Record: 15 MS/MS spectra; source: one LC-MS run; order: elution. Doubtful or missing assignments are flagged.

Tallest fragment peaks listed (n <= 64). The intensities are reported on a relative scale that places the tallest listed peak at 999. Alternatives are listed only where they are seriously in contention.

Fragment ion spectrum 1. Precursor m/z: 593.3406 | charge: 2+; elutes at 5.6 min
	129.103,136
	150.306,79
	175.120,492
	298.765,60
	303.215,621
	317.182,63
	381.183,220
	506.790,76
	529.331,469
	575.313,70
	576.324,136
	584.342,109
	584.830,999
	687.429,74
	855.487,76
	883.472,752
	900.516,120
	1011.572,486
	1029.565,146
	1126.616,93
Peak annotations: y1 +R 175.120, y2 +K 303.215, y8 900.516, y9 +E 1029.565, b8 883.472, b9 +K 1011.572, p-H2O 2+ 584.342, p-NH3 2+ 584.830
Best match: RENVIAAEKR 0.90
Modified residues: none
Formula: C49H88N18O16
Bond coverage: 4 of 9
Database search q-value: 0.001
From protein: HTH ArsR-type DNA-binding domain protein (DEACI_2871, A0A8S0W425)
Observed mass: 1184.667 Da

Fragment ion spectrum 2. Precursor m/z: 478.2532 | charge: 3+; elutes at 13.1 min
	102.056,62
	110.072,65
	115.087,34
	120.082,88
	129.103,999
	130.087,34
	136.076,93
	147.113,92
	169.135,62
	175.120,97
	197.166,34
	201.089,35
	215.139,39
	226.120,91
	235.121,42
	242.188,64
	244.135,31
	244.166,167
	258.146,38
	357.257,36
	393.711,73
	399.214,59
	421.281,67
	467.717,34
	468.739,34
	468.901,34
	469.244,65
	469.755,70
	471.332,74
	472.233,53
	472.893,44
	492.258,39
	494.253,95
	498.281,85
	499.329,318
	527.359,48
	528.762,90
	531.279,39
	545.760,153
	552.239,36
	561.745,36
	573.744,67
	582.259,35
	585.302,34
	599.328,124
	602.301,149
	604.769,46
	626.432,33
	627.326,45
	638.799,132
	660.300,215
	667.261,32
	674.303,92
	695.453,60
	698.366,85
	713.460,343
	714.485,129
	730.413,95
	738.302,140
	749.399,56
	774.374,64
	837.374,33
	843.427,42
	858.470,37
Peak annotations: y1 +K 147.113, y4 +EEM[+15.9949] 552.239, y5 +D 667.261, y6 +A 738.302, y7 +V 837.374, y8 2+ +P 467.717, b2 +KI 242.188, b5 +SGI 499.329, b7 +PV 695.453, y1-H2O 129.103, y1-NH3 130.087, y6-CH4SO 674.303, a5 471.332, immonium E 102.056
Best match: KISGIPVADEEM[+15.9949]K 0.90
Modified residues: oxidation on M12
Formula: C61H105N15O22S
Bond coverage: 7 of 12
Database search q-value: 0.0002
From protein: CBS domain (DEACI_0209, A0A8S0W586)
Observed mass: 1431.738 Da

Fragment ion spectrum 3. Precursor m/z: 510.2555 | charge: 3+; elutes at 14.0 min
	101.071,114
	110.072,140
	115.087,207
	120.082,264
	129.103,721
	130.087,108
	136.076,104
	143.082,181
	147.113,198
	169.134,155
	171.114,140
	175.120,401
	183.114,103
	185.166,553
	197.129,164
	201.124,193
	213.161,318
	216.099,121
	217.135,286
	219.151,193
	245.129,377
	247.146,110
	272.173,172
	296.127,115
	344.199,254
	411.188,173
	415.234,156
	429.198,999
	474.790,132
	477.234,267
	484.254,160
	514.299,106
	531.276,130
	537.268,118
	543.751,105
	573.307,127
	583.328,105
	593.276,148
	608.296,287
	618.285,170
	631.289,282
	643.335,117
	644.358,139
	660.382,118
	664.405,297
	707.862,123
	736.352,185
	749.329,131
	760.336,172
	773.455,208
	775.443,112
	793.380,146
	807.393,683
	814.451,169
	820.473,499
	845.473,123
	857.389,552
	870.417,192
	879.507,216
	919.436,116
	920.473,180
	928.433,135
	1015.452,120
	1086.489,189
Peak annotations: y1 +K 147.113, y5 631.289, y6 +E 760.336, y7 +P 857.389, y7 2+ 429.198, y8 +A 928.433, y9 +S 1015.452, y10 +A 1086.489, y10 2+ 543.751, y11 2+ +V 593.276, y13 3+ +PF 477.234, b2 +VP 197.129, b3 +F 344.199, b5 +VA 514.299, y1-H2O 129.103, y1-NH3 130.087, b6-H2O 583.328, a2 169.134, int. PFVA 415.234, int. PFVASA 573.307, immonium H 110.072, immonium F 120.082
Best match: VPFVASAPEAM[+15.9949]HEK 0.99
Modified residues: oxidation on M11
Formula: C68H105N17O21S
Bond coverage: 10 of 13
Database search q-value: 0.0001
From protein: Carbon monoxide dehydrogenase (DEACI_1305, A0A8S0WZ83)
Observed mass: 1527.745 Da
Probably co-isolated: VLAQAGMMAK, 2+, precursor 510.28. Ions: b2 213.161, y6 608.296, y7 736.352, y8 807.393, y9 920.473

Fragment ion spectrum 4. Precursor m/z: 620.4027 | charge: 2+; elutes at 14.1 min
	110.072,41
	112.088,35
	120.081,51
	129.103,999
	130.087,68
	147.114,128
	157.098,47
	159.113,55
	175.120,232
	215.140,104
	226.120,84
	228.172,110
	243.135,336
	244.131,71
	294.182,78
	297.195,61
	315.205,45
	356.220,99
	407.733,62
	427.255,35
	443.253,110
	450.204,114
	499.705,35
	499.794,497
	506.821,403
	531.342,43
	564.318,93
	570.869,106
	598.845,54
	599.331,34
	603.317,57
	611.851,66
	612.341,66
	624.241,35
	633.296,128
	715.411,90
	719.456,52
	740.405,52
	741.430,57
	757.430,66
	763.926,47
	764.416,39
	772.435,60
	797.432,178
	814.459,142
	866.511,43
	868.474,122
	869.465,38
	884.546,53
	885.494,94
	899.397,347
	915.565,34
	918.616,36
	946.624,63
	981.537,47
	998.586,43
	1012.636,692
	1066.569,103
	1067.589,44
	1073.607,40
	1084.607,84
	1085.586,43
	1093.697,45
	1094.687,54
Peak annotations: y1 +K 147.114, y2 +F 294.182, y9 1012.636, y9 2+ 506.821, y10 2+ +K 570.869, b2 +VK 228.172, b9 946.624, b10 +F 1093.697, y1-H2O 129.103, y1-NH3 130.087, immonium R-NH3 112.088, immonium F 120.081
Best match: VKPVRPVGLFK 0.99
Modified residues: none
Formula: C60H102N16O12
Bond coverage: 4 of 10
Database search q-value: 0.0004
From protein: AMP-dependent synthetase/ligase (DEACI_2845, A0A8S0WGT2)
Observed mass: 1238.791 Da

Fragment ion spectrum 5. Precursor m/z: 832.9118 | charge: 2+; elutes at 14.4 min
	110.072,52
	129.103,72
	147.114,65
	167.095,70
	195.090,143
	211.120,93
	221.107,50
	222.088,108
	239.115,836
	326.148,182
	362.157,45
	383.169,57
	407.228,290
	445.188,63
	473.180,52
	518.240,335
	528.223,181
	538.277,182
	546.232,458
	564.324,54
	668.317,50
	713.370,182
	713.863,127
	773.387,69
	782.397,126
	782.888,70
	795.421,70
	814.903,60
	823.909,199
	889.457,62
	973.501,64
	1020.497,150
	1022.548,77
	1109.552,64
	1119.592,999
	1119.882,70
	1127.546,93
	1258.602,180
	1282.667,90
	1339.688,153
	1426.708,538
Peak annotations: y1 +K 147.114, y3 +PY 407.228, y4 +M 538.277, y6 +KE 795.421, y9 +GGL 1022.548, y10 +P 1119.592, y11 +Y 1282.667, y12 +G 1339.688, y13 +S 1426.708, y13 2+ 713.863, y14 2+ +H 782.397, b2 +TH 239.115, b3 +S 326.148, b4 +G 383.169, b5 +Y 546.232, b11 1127.546, b12 +M 1258.602, y1-H2O 129.103, y14-H2O 2+ 773.387, b2-H2O 221.107, b5-H2O 528.223, b11-H2O 1109.552, a2 211.120, a5 518.240, p-H2O 2+ 823.909, int. HSGY 445.188, immonium H 110.072
Best match: THSGYPGGLKEMPYK 0.99
Modified residues: none
Formula: C75H113N19O22S
Bond coverage: 10 of 14
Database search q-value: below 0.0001
From protein: Large ribosomal subunit protein uL13 (rplM, A0A8S0XVB5)
Observed mass: 1663.809 Da

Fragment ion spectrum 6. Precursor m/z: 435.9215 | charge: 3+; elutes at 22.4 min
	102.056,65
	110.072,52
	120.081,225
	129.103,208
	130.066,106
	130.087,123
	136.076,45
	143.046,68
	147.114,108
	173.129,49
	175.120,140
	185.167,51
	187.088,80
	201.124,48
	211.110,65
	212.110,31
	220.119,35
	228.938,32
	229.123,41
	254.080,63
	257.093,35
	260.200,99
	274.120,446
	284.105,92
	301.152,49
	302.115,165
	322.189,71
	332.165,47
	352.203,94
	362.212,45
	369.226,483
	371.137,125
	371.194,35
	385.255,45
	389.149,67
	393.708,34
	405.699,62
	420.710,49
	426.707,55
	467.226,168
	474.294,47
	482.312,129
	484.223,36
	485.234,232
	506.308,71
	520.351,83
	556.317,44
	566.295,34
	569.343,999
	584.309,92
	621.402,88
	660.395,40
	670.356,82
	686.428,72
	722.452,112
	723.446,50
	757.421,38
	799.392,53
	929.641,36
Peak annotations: y1 +K 147.114, y2 +I 260.200, y4 +FI 520.351, y5 +T 621.402, y6 +T 722.452, b3 +KGD 301.152, b5 +PS 485.234, b6 +V 584.309, b8 2+ +TT 393.708, y1-H2O 129.103, y1-NH3 130.087, b5-H2O 467.226, b6-H2O 566.295, a6 556.317, int. TFI 362.212, immonium F 120.081
Best match: KGDPSVTTFIIK 0.99
Modified residues: none
Formula: C60H100N14O18
Bond coverage: 7 of 11
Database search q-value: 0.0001
From protein: Cupredoxin (DEACI_1112, A0A8S0W7A7)
Observed mass: 1304.743 Da
Probably co-isolated: DWSLPPR, 2+, precursor 435.73. Ions: y1 175.120, b2 302.115, y3 369.226, b3 389.149, y4 482.312, y5 569.343

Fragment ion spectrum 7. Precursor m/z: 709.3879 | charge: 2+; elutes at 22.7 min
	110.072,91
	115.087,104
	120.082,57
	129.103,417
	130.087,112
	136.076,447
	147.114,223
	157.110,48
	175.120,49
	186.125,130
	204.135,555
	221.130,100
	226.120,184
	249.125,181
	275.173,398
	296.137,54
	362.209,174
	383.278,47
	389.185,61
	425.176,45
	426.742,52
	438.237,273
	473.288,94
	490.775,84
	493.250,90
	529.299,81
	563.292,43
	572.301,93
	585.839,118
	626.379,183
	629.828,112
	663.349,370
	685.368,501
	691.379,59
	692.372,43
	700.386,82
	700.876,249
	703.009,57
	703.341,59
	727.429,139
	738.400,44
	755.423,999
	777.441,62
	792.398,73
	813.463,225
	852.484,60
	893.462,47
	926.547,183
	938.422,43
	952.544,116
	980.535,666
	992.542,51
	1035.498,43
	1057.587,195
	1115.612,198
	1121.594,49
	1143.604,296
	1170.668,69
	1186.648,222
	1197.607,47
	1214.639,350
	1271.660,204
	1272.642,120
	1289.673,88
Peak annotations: y1 +K 147.114, y2 +G 204.135, y3 +A 275.173, y4 +Y 438.237, y6 +PQ 663.349, y7 +E 792.398, y9 +GW 1035.498, b3 +RLL 383.278, b5 +GW 626.379, b6 +E 755.423, b7 +P 852.484, b7 2+ 426.742, b8 +Q 980.535, b8 2+ 490.775, b9 +Y 1143.604, b9 2+ 572.301, b10 +A 1214.639, b11 +G 1271.660, y1-H2O 129.103, y1-NH3 130.087, y2-H2O 186.125, b6-NH3 738.400, b10-NH3 1197.607, a6 727.429, a8 952.544, a9 1115.612, a10 1186.648, p-H2O 2+ 700.386, p-NH3 2+ 700.876, int. PQ 226.120, int. PQY 389.185, immonium Y 136.076
Best match: RLLGWEPQYAGK 0.99
Modified residues: none
Formula: C66H100N18O17
Bond coverage: 8 of 11
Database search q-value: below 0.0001
From protein: NAD dependent epimerase/dehydratase, LLPSF_EDH_00030 family (DEACI_2051, A0A8S0Y0I8)
Observed mass: 1416.761 Da
Probably co-isolated: TFIMLKPDAVQR, 2+, precursor 709.90. Ions: y1 175.120, b2 249.125, b3 362.209, y4 473.288, b4 493.250, y6 685.368, y7 813.463, y8 926.547, y9 1057.587, y10 1170.668

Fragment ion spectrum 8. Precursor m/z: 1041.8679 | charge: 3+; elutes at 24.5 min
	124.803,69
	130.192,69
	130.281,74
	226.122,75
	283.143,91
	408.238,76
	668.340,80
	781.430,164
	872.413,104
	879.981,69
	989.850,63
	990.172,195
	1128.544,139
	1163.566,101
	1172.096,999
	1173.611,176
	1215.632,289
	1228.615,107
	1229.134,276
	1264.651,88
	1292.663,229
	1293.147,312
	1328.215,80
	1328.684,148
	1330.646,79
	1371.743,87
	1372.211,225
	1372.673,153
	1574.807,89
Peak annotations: y12 1215.632, y13 +D 1330.646, y24 2+ 1172.096, y25 2+ +L 1228.615, y27 2+ +GA 1292.663, b8 668.340, b9 +L 781.430, y24-NH3 2+ 1163.566, int. PQ 226.122, int. GPQ 283.143
Best match: VGPQSAGALPGPVAYGKGGEDPTTTDANLVAGR 0.60
Observed mass: 3122.582 Da

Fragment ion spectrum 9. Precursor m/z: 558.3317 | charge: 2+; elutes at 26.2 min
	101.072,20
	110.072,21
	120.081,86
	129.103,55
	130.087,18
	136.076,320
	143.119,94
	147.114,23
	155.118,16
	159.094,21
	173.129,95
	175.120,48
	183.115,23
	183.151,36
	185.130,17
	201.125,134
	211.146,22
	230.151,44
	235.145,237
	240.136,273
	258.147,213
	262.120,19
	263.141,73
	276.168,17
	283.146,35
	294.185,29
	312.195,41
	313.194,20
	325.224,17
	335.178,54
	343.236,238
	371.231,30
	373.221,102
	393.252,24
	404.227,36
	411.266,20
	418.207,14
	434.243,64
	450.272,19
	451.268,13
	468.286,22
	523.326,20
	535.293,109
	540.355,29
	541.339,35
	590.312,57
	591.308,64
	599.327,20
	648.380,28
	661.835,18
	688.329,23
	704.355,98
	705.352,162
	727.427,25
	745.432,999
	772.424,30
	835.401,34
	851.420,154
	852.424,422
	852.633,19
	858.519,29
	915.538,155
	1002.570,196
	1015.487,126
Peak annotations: y1 +K 147.114, y3 +GM 335.178, y4 +V 434.243, y5 +T 535.293, y6 +I 648.380, y7 +P 745.432, y7 2+ 373.221, y8 +I 858.519, y9 +G 915.538, y10 +S 1002.570, b2 +IS 201.125, b3 +G 258.147, b4 +I 371.231, b5 +P 468.286, y1-H2O 129.103, y1-NH3 130.087, y7-H2O 727.427, b2-H2O 183.115, b3-H2O 240.136, b5-H2O 450.272, a2 173.129, a3 230.151, a4 343.236, int. IP-CO 183.151, int. IP 211.146, int. PIT-H2O 294.185, int. PIT 312.195, int. PITV 411.266, int. PITVGM 599.327
Best match: ISGIPITVGMK 0.99
Modified residues: none
Formula: C50H90N12O14S
Bond coverage: 9 of 10
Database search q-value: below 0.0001
From protein: Inosine-5'-monophosphate dehydrogenase (guaB, A0A8S0VY11)
Observed mass: 1114.649 Da
Probably co-isolated: VYFNWQTR, 2+, precursor 557.28. Ions: y1 175.120, b2 263.141, y2 276.168, y3 404.227, y4 590.312, y5 704.355, y6 851.420

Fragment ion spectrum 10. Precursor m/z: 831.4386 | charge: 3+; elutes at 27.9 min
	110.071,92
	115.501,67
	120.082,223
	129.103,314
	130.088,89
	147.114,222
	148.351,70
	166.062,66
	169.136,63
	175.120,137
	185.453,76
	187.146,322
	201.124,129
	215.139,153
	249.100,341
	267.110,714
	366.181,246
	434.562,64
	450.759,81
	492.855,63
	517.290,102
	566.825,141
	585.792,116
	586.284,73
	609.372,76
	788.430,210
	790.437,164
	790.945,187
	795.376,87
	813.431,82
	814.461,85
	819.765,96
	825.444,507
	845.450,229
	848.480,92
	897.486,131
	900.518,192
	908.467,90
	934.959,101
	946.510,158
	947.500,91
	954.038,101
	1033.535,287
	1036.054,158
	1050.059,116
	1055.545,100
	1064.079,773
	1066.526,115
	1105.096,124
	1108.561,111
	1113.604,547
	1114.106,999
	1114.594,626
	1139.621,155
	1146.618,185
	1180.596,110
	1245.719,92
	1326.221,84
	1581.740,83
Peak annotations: y1 +K 147.114, y13 2+ 790.437, y15 2+ +VD 897.486, y16 2+ +I 954.038, y18 2+ +GY 1064.079, y19 2+ +V 1113.604, y20 3+ +H 788.430, b2 +EH 267.110, b3 +V 366.181, y1-H2O 129.103, y1-NH3 130.088, y18-NH3 2+ 1055.545, y19-NH3 2+ 1105.096, b2-H2O 249.100, b19-NH3 2+ 1108.561, p-H2O 3+ 825.444, immonium H 110.071, immonium F 120.082, y13 2+ isotope 790.945, y19 2+ isotope 1114.106
Best match: EHVGYIVDRTGYPVFRDEVLK 0.90
Modified residues: none
Formula: C114H174N30O33
Bond coverage: 7 of 20
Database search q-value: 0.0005
From protein: Sulfite reductase (NADPH) (DEACI_4027, A0A8S0WRB9)
Observed mass: 2491.294 Da

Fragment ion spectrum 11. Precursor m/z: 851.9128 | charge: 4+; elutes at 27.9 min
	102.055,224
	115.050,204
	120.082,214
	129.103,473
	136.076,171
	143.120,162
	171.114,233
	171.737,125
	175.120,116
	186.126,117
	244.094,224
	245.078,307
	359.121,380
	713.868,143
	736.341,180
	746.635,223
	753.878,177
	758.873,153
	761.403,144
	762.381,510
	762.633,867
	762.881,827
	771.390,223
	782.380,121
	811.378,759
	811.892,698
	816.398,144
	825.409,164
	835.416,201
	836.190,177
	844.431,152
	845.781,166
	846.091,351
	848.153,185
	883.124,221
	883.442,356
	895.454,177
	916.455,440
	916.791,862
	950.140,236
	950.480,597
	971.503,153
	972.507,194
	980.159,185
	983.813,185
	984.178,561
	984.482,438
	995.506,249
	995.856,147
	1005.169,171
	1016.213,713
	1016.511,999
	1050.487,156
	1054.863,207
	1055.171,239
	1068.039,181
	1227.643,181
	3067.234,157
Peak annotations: y1 +R 175.120, y6 736.341, y23 3+ 844.431, y25 3+ +TD 916.455, y26 3+ +T 950.140, y27 3+ +T 983.813, b2 +GG 115.050, b3 +E 244.094, b4 +D 359.121, immonium E 102.055, immonium F 120.082, y25 3+ isotope 916.791, y26 3+ isotope 950.480
Best match: GGEDPTTTDANLVAGRLDPGNFENKVDM[+15.9949]EAVR 0.90
Modified residues: oxidation on M28
Formula: C141H226N42O54S
Bond coverage: 9 of 31
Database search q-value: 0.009
From protein: Hydantoin utilization protein A (DEACI_1481, A0A8S0W2N5)
Observed mass: 3403.622 Da

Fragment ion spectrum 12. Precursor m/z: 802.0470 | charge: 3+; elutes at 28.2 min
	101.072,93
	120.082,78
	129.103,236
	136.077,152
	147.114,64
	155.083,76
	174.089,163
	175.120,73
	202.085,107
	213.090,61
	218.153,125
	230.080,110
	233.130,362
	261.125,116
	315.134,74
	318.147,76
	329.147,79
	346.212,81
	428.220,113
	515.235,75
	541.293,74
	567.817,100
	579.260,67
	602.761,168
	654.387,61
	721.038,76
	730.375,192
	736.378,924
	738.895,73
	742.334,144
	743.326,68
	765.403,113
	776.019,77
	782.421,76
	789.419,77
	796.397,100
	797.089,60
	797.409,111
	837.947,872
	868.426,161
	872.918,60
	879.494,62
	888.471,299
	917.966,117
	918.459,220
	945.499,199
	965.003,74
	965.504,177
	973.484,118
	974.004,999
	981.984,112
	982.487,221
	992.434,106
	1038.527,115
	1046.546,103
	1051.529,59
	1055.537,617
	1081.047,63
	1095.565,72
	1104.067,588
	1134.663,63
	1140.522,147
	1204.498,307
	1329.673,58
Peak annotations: y1 +R 175.120, y4 +QEM[+15.9949] 579.260, y5 +Y 742.334, y7 +SY 992.434, y9 +PD 1204.498, y9 2+ 602.761, b4 428.220, b5 +L 541.293, b6 +L 654.387, b7-NH3 765.403, immonium Q 101.072, immonium Y 136.077
Best match: LDQALLQTGPYPDSYYQEM[+15.9949]R 0.90
Modified residues: oxidation on M19
Formula: C106H158N26O36S
Bond coverage: 8 of 19
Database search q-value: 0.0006
From protein: Sulphite reductase, subunit A (DEACI_4025, A0A8S0WIA2)
Observed mass: 2403.119 Da

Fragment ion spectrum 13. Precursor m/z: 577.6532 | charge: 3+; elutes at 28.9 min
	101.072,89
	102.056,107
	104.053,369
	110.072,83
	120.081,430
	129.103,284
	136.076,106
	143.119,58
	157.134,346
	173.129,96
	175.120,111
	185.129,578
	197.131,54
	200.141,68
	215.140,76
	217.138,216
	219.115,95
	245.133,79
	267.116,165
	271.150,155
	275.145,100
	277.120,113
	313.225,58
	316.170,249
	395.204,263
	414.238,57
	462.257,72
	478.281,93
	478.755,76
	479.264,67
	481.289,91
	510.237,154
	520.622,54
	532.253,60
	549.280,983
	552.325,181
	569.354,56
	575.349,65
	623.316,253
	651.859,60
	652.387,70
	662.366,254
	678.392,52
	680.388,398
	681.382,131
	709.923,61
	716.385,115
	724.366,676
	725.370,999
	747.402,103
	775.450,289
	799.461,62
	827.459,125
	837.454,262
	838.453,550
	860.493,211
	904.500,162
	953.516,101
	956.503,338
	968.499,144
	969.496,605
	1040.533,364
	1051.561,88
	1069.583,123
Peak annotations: y1 +R 175.120, y4 +PNY 549.280, y4 2+ 275.145, y5 +L 662.366, y6 +L 775.450, y7 +E 904.500, y8 +F 1051.561, b2 +NR 271.150, b4 +PL 481.289, b5 +A 552.325, b6 +Q 680.388, b7 +F 827.459, b7 2+ 414.238, b8 +E 956.503, b8 2+ 478.755, b9 +L 1069.583, y4-NH3 532.253, a7 799.461, immonium Q 101.072, immonium E 102.056, immonium F 120.081, immonium Y 136.076
Best match: NRPLAQFELLPNYR 0.99
Modified residues: none
Formula: C79H123N23O21
Bond coverage: 9 of 13
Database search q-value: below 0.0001
From protein: Cysteine synthase (DEACI_0293, A0A8S0X182)
Observed mass: 1729.938 Da
Probably co-isolated: IAMITLDYGR, 2+, precursor 576.81. Ions: b2 185.129, b3 316.170, y3 395.204, y4 510.237, y5 623.316, y6 724.366, y7 837.454

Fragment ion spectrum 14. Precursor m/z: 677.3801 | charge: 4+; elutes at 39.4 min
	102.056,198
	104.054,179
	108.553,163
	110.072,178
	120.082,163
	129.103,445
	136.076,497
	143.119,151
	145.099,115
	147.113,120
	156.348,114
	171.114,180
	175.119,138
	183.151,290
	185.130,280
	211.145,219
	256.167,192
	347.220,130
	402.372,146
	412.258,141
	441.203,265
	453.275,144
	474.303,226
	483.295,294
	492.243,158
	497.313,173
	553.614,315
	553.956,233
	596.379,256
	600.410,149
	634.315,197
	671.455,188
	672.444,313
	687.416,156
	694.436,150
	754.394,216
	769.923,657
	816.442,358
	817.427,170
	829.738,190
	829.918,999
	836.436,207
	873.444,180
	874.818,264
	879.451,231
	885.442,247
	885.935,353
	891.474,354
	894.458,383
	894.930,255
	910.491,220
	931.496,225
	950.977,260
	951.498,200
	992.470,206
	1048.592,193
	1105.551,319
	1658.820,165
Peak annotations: y1 +R 175.119, y9 992.470, y10 +L 1105.551, y15 1658.820, y15 2+ 829.918, y15 3+ 553.614, y17 2+ +IE 950.977, y17 3+ 634.315, b2 +IA 185.130, b3 +A 256.167, b6 +AGL 497.313, b7 +V 596.379, y16-H2O 2+ 885.442, y16-NH3 2+ 885.935, int. PEVD 441.203, int. PIIE 453.275, immonium E 102.056
Best match: IAAAGLVPIIEPEVDILSADKAESER 0.90
Modified residues: none
Formula: C119H200N30O41
Bond coverage: 9 of 25
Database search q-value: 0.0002
From protein: fructose-bisphosphate aldolase (DEACI_0562, A0A8S0WYF7)
Observed mass: 2705.491 Da

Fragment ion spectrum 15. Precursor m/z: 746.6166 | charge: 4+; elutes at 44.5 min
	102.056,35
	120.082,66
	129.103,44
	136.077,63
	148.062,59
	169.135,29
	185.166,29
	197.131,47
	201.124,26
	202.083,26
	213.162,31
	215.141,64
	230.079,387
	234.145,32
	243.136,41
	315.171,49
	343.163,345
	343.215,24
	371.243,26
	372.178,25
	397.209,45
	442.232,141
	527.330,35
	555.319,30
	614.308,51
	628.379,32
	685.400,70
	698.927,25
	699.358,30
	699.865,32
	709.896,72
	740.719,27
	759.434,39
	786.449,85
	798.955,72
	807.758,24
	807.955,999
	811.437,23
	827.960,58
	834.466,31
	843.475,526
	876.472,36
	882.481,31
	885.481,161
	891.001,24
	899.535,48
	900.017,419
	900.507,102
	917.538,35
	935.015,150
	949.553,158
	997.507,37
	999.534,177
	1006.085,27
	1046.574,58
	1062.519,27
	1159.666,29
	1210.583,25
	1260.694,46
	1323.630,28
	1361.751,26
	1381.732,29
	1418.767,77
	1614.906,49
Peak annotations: y7 811.437, y8 +A 882.481, y11 2+ +DTE 614.308, y13 2+ +AV 699.358, b9 1062.519, y11-NH3 1210.583, immonium E 102.056, immonium F 120.082, immonium Y 136.077, y13 2+ isotope 699.865
Best match: KYLEDLGENYDFVAVDTEAGLEHISR 0.60
Observed mass: 2982.437 Da
Probably co-isolated: DNLVIAPVGTTLEEAKELLSK, 3+, precursor 747.42. Ions: b2 230.079, y2 234.145, b3 343.163, b4 442.232, b5 555.319, y8 917.538, y9 1046.574, y10 1159.666, y12 1361.751, y15 1614.906

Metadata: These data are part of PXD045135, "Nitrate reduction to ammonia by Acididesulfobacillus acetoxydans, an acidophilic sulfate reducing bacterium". The sample was prepared from Acididesulfobacillus acetoxydans. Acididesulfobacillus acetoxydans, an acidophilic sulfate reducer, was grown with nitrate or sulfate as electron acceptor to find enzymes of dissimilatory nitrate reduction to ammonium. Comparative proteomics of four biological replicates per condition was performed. Sample conditions: strain: DSM 29876; material: cells; medium: anoxic basal medium with glycerol and yeast extract; time: mid-exponential phase; treatment: nitrate as electron acceptor (20 mM nitrate). The digesting enzyme was trypsin. Instrument used: Orbitrap Exploris 480. Fragmentation used: HCD.